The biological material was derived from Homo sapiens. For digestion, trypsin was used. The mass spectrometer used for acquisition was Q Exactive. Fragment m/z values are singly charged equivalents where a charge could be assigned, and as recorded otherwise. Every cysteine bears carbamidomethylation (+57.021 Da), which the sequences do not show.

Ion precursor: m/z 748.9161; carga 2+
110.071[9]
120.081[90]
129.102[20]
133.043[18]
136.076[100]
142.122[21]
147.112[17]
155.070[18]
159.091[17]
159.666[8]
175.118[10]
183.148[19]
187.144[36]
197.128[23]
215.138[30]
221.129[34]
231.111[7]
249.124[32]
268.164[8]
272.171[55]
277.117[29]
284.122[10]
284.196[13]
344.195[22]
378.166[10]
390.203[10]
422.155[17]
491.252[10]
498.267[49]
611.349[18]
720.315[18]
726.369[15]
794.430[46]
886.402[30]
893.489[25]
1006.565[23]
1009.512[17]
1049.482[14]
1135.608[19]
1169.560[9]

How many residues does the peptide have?
12 residues.

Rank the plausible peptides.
{"ITFELVYEELLK": 0.99}

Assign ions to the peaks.
ion	m/z
Imm-Y	136.076
Imm-F	120.081
y6	794.430
a2	187.144
int. TF-CO	221.129
int. TF	249.124
b2	215.138
int. FE	277.117
y7	893.489
b2-H2O	197.128
y8	1006.565
b3-H2O	344.195
y1-H2O	129.102
y9	1135.608
y1	147.112
int. YEE	422.155
int. FEL	390.203
b4	491.252
int. TFE	378.166
int. TF-H2O	231.111

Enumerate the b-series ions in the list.
b2 and b4.

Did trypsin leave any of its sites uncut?
No missed sites.